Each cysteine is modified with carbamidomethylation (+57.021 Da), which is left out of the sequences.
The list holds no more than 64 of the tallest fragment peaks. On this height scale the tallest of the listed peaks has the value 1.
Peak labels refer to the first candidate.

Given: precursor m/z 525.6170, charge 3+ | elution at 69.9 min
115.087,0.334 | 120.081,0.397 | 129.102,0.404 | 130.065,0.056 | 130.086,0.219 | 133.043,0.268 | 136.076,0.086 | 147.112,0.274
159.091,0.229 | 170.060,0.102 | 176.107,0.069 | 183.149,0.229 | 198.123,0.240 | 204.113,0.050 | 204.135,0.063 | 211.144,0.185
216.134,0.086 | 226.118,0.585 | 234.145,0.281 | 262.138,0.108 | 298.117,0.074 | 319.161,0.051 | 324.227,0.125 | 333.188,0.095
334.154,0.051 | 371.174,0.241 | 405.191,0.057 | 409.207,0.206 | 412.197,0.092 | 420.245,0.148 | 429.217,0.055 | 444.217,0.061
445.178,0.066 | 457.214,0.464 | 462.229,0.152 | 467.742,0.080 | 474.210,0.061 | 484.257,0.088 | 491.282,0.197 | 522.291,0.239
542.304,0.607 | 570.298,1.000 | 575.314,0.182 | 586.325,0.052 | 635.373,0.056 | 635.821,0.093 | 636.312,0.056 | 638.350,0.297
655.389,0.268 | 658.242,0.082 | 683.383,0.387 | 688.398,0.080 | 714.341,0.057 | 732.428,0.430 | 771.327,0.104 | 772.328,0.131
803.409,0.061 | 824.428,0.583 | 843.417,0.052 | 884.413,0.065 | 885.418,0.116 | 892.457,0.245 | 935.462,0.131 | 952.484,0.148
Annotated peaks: y1 +K at 147.11 | y2 +D at 262.14 | y3 +F at 409.21 | y4 +L at 522.29 | y5 +I at 635.37 | y6 +P at 732.43 | y7 +C at 892.46 | b4 at 457.21 | b5 +L at 570.30 | b6 +I at 683.38 | b7 +C at 843.42 | y1-H2O at 129.10 | y1-NH3 at 130.09 | b6-H2O++ at 333.19 | a4 at 429.22 | a5 at 542.30 | a6 at 655.39 | int(PIL) at 324.23 | int(ICP) at 371.17 | int(LICP) at 484.26 | int(PILFD) at 586.33 | immonium F at 120.08 | immonium C(cam) at 133.04
Matches: {"REGNLICPILFDK": "firm, 99%"}
Mods: only the fixed ones; Formula: C70H115N19O20S; Calculated mass: 1573.8286 Da; Explained intensity: 52%; Cleavages seen: 9 of 12; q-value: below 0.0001; Measured neutral mass: 1573.829 Da
Likely interfering peptide: FEDHELIILETGR, 3+, precursor 524.61. Ions: y4 at 462.23 | y5 at 575.31 | b5 at 658.24 | y6 at 688.40 | b6 at 771.33 | b7 at 884.41

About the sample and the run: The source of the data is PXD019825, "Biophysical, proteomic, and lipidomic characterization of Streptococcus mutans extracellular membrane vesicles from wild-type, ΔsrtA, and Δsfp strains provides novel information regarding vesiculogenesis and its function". Origin (species): Streptococcus mutans serotype C. Sample conditions: material: cytoplasmic membrane; medium: Terleckyj defined medium; genotype: wild type. The enzyme used for digestion was trypsin. Data were collected on Q Exactive HF.